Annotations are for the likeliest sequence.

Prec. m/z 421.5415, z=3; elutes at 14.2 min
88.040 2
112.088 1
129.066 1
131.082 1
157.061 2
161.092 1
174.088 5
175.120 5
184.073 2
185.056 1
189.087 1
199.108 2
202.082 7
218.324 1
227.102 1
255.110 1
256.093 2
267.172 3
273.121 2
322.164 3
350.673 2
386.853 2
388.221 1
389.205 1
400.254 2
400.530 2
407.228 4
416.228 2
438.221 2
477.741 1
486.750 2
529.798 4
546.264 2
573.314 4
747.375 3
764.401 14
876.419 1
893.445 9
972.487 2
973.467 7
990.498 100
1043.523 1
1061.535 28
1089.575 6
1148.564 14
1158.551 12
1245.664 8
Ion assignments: y1 175.12, y7 764.40, y8 893.45, y9 990.50, y10 1061.54, y11 1148.56, b2 202.08, b3 273.12, y7-NH3 747.38, y8-NH3 876.42, y8-H2O(2+) 438.22, y9-H2O 972.49, y9-NH3 973.47, y9-H2O(2+) 486.75, y10-H2O 1043.52, b2-H2O 184.07, b2-NH3 185.06, b3-H2O 255.11, b3-NH3 256.09, a2 174.09, TS-CO internal 161.09, TS internal 189.09, PE-CO internal 199.11, PE internal 227.10, ASRT internal 416.23, imm R-NH3 112.09
Peptide: NSAPESASRTSR
Conf.: near certain
Not ruled out: none
PTMs: none | Intensity explained: 77% | Bonds covered: 6 of 11 | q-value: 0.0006 | Protein: Zinc finger protein 318 (ZNF318, Q5VUA4) | Neutral mass: 1261.603 Da

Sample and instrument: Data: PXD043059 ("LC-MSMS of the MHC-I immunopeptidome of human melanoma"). Taxon: Homo sapiens. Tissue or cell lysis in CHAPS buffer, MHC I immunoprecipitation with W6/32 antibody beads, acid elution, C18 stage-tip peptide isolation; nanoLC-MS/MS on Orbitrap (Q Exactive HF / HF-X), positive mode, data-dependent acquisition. Conditions of this sample: extract: MHC class I immunoprecipitated peptides. Note that the peptides were measured with no protease digestion.